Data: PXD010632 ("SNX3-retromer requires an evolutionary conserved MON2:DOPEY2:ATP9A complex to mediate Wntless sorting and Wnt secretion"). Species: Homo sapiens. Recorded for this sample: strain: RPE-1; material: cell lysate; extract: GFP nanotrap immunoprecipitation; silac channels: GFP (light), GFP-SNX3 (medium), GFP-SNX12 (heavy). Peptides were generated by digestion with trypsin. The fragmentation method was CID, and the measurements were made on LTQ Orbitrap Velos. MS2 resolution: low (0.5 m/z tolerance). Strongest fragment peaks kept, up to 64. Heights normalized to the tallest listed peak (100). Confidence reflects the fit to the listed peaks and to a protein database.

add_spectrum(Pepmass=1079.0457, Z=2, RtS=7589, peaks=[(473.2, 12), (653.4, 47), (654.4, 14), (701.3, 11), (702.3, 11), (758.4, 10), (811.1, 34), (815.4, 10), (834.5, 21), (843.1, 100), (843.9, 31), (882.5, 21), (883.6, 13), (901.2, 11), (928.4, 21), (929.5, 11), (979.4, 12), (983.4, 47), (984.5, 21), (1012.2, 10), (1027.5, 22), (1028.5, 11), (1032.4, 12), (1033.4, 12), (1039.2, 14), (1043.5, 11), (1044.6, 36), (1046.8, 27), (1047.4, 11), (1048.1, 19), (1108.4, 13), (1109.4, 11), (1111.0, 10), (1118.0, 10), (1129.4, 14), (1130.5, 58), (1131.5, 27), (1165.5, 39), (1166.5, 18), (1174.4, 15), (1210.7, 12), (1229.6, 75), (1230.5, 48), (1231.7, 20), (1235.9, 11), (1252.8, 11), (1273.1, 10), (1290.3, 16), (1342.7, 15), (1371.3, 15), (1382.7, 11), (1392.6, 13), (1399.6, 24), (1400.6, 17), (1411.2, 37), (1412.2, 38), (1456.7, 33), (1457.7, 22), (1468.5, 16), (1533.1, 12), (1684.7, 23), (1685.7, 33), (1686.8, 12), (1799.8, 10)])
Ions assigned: 653.4: y6, 882.5: y8, 983.4: y9, 1130.5: y10, 1229.6: y11, 1342.7: y12, 1399.6: y13, 1456.7: y14, 1684.7: y16, 843.1: y16^2, 1799.8: y17, 473.2: b4, 701.3: b6, 758.4: b7, 815.4: b8, 928.4: b9, 1027.5: b10, 1382.7: y13-17, 654.4: y6 iso1, 883.6: y8 iso1, 929.5: b9 iso1, 984.5: y9 iso1, 1028.5: b10 iso1, 1131.5: y10 iso1, 1230.5: y11 iso1, 1400.6: y13 iso1, 1457.7: y14 iso1
Suggested sequence: MLLDPMGGIVM[Oxidation]TNDGNAILR[Label:13C(6)15N(4)] (99%)
Elemental formula: C84[13C]6H155N21[15N]4O29S3; Explained intensity: 53%; Backbone bonds with an ion: 10 of 19; Neutral mass: 2156.077 Da; Residues the ladder does not order: M1-L3, P5-M6, N13-D14, G15-R20